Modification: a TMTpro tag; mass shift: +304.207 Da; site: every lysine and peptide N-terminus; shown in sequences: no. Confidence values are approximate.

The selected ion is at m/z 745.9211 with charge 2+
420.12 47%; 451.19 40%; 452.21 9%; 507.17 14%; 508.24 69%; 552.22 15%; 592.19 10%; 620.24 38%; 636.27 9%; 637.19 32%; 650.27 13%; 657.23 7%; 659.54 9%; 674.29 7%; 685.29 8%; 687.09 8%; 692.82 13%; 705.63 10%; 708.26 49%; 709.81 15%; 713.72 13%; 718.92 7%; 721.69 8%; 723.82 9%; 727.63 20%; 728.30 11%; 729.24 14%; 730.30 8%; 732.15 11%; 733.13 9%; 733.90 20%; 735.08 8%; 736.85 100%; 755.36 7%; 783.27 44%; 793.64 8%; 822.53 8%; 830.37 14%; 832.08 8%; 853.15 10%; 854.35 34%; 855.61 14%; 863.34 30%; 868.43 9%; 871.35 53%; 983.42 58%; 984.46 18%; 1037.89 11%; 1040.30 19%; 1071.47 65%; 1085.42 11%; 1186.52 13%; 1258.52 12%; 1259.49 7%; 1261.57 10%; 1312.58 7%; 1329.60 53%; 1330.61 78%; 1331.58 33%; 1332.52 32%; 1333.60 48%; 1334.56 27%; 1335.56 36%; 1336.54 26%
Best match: DSLYAQ[Deamidated]GK
Assignment confidence: very strong, 98%
Modifications: deamidation on Q6
Formula: C54[13C]14H109N11[15N]4O21
Precursor error: +0.2 ppm
Intensity explained: 48%
Bond coverage: 7 of 7
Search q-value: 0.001
Precursor neutral mass: 1489.828 Da
Order taken from the database: none
Fragment ions:
420.12 47% = b1; 451.19 40% = y1; 452.21 9% = y1 isotope; 507.17 14% = b2; 508.24 69% = y2; 552.22 15% = ?; 592.19 10% = a3; 620.24 38% = b3; 636.27 9% = ?; 637.19 32% = y3; 650.27 13% = ?; 657.23 7% = ?; 659.54 9% = ?; 674.29 7% = ?; 685.29 8% = ?; 687.09 8% = ?; 692.82 13% = ?; 705.63 10% = ?; 708.26 49% = y4; 709.81 15% = ?; 713.72 13% = ?; 718.92 7% = ?; 721.69 8% = ?; 723.82 9% = ?; 727.63 20% = ?; 728.30 11% = ?; 729.24 14% = ?; 730.30 8% = ?; 732.15 11% = ?; 733.13 9% = ?; 733.90 20% = ?; 735.08 8% = ?; 736.85 100% = precursor-H2O++; 755.36 7% = a4; 783.27 44% = b4; 793.64 8% = ?; 822.53 8% = ?; 830.37 14% = ?; 832.08 8% = ?; 853.15 10% = ?; 854.35 34% = b5; 855.61 14% = ?; 863.34 30% = ?; 868.43 9% = ?; 871.35 53% = y5; 983.42 58% = b6; 984.46 18% = y6; 1037.89 11% = ?; 1040.30 19% = b7; 1071.47 65% = y7; 1085.42 11% = ?; 1186.52 13% = ?; 1258.52 12% = ?; 1259.49 7% = ?; 1261.57 10% = ?; 1312.58 7% = ?; 1329.60 53% = ?; 1330.61 78% = ?; 1331.58 33% = ?; 1332.52 32% = ?; 1333.60 48% = ?; 1334.56 27% = ?; 1335.56 36% = ?; 1336.54 26% = ?

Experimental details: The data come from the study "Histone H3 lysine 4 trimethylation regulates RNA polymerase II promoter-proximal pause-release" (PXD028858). Organism of origin: Mus musculus. Cell lysates immunoprecipitated with anti-RNAPII (8WG16) or IgG, on-bead trypsin/LysC digestion, TMTpro labelling, pooled, high-pH reversed-phase fractionation into 4 fractions plus unfractionated; nanoAcquity LC on Orbitrap Fusion Lumos. Sample details: strain: E14 embryonic stem cells, DPY30-mAID; material: cells; extract: immunoprecipitate; mixed conditions: vehicle (DMSO) 0 h and auxin 8 h; anti-RNA polymerase II and IgG control pull-downs. Protein digestion was performed with trypsin. MS instrument: Orbitrap Fusion Lumos | fragmentation: CID. Fragments were measured at unit resolution, so match them within 0.5 m/z.